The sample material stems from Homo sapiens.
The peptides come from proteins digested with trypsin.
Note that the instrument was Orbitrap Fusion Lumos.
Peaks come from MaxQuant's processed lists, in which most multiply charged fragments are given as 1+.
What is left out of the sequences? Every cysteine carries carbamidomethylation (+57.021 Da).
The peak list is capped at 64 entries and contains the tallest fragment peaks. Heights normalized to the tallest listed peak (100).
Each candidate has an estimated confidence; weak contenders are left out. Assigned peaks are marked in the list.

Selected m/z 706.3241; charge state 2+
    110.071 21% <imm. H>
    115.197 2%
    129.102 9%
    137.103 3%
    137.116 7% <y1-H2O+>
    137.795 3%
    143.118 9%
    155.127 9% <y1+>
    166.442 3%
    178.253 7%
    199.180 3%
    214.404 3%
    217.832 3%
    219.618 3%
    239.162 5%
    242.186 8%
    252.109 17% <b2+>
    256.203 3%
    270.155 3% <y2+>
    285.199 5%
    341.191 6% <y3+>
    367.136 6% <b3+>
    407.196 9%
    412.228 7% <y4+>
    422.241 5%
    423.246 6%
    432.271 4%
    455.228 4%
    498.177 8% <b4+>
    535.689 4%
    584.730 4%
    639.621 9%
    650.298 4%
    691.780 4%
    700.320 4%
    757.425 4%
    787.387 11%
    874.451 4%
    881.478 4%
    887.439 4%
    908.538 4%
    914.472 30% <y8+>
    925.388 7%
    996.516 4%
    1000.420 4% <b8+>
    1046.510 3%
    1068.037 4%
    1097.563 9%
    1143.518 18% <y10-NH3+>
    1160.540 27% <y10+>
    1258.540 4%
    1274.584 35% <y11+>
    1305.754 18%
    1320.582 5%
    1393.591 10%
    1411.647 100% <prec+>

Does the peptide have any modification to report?
Yes, list a heavy SILAC label on K12.

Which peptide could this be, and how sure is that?
HNDMPIYEAADK[+8.0142], probability 99%

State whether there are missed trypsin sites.
None present.

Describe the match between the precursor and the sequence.
The theoretical value, m/z 706.3237, yields a relative error of +0.5 ppm.

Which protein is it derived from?
E3 ubiquitin-protein ligase UBR4 (UBR4, Q5T4S7), residues 5129 to 5140.

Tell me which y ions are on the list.
y1, y2, y3, y4, y8, y10 and y11.